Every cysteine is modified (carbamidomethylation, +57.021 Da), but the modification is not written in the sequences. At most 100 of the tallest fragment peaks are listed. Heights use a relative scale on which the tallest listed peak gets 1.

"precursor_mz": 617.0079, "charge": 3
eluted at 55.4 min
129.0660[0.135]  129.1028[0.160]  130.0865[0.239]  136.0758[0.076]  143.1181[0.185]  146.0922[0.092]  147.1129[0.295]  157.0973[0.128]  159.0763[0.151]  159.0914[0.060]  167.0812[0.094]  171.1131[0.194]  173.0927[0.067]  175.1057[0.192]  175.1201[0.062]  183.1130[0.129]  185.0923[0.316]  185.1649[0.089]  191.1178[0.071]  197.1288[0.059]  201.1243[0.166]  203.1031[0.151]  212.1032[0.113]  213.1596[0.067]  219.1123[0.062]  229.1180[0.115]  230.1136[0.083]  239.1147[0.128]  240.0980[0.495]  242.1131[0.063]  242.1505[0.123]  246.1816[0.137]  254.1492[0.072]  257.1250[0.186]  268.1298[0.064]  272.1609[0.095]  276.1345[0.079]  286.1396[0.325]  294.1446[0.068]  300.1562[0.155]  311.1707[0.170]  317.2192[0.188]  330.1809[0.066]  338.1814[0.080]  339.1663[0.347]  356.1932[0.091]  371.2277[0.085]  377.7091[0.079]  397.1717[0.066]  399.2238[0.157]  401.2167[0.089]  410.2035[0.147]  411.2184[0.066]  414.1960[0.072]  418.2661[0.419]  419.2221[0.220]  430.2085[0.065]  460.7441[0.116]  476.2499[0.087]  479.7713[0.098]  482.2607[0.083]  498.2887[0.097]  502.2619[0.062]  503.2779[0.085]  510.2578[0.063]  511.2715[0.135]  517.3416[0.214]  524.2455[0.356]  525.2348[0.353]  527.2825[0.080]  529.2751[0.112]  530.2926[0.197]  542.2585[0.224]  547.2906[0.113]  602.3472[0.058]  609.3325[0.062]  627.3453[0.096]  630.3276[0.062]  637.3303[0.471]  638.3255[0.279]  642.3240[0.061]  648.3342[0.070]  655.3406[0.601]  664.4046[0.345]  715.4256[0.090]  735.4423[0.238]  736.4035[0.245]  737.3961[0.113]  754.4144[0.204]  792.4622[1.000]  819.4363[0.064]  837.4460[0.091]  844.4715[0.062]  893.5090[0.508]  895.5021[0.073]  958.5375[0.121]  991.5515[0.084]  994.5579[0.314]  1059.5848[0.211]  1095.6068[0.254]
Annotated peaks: int(GA) 129.07, y1-H2O 129.10, y1-NH3 130.09, int(VA-CO) 143.12, y1 147.11, int(TG) 159.08, int(VA) 171.11, int(TA) 173.09, int(TT-H2O) 185.09, int(LV-CO) 185.16, int(AF-CO) 191.12, y4-NH3^2+ 201.12, int(TT) 203.10, int(TGA-H2O) 212.10, int(LV) 213.16, int(AF) 219.11, int(DL) 229.12, int(TGA) 230.11, b2-H2O 239.11, b2-NH3 240.10, y2 246.18, int(VTA-H2O) 254.15, b2 257.13, int(VTA) 272.16, int(GAF) 276.13, int(VAD) 286.14, int(ADL) 300.16, y3 317.22, b3-H2O 338.18, b3-NH3 339.17, b3 356.19, int(VTAV) 371.23, int(VADL) 399.22, b4-NH3 410.20, int(QVAD) 414.20, y4 418.27, b5-H2O 524.25, b5-NH3 525.23, b5 542.26, a6 627.35, b6-H2O 637.33, b6 655.34, y6 664.40, y7 735.44, b7-H2O 736.40, b7 754.41, y8 792.46, b8-H2O 837.45, y9 893.51, y10 994.56, y11 1095.61
Proposed sequence: QQVADLVTTTGAFVTAVK
How sure: confident
Chemical formula: C82H137N21O27 | Theoretical neutral mass: 1847.9993 Da | Precursor error: +1.4 ppm | Cleavages seen: 14 of 17 | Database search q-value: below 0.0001 | Observed mass: 1848.002 Da | Order not shown by the fragments: A4-D5, F13-V14

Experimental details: Origin (species): Frankia alni ACN14a. Sample details: strain: ACN14a. Protein digestion was performed with trypsin. Acquisition was done on Q Exactive.